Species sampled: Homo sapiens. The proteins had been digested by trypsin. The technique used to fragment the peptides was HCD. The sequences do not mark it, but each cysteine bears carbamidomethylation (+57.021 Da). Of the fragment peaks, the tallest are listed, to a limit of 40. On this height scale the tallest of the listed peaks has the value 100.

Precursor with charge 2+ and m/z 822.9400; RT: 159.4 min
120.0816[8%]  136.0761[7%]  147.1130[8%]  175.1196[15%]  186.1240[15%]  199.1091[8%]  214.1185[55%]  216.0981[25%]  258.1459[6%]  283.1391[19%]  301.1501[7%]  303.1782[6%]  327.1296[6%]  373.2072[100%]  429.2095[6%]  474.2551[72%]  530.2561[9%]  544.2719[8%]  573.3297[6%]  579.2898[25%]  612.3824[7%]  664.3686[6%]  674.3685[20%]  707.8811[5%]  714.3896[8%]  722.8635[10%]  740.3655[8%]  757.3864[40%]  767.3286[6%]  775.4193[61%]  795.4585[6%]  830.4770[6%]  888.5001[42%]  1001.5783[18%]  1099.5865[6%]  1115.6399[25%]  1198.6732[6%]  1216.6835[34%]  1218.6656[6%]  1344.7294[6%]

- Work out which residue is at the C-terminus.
  Lysine (K).

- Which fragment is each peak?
  147.1130 y1 +K, 373.2072 y3 +PE, 474.2551 y4 +T, 573.3297 y5 +V, 674.3685 y6 +T, 775.4193 y7 +T, 888.5001 y8 +I, 1001.5783 y9 +L, 1115.6399 y10 +N, 1216.6835 y11 +T, 1344.7294 y12 +Q, 214.1185 b2 +(+43.01)-GI, 301.1501 b3 +S, 429.2095 b4 +Q, 530.2561 b5 +T, 757.3864 b7 +NL, 258.1459 y2-H2O, 1198.6732 y11-H2O, 664.3686 y12-NH3++, 707.8811 y13-NH3++, 283.1391 b3-H2O, 740.3655 b7-NH3, 186.1240 a2, 199.1091 internal-TP, 216.0981 internal-SQ

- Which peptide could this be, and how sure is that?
    (+43.01)-GISQTNLITTVTPEK	90%

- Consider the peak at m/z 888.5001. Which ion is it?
  m/z 888.5001 corresponds to y8, i.e. the last 8 residues (ITTVTPEK), charge 1+.